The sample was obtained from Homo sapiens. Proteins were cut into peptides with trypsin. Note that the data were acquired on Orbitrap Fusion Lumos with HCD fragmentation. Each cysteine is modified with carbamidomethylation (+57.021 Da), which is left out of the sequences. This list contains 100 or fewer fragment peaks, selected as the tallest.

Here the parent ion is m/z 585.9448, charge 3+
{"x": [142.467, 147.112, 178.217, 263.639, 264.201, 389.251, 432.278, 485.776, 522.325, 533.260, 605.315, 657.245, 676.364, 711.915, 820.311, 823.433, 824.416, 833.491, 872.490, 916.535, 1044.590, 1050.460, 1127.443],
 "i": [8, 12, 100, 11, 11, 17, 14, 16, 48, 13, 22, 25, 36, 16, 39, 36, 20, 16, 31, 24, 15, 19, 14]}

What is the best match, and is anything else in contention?
HMEVCYIFASEK(gg)K 95%

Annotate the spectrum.
147.11 = y1, 389.25 = y2, 605.32 = y4, 657.25 = b5, 676.36 = y5, 820.31 = b6, 823.43 = y6

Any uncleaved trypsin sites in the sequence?
Zero.

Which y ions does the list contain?
y1, y2, y4, y5 and y6.

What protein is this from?
Gem-associated protein 4 (GEMIN4, P57678), residues 418 to 430.

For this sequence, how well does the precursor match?
+0.3 ppm, based on a calculated m/z of 585.9446.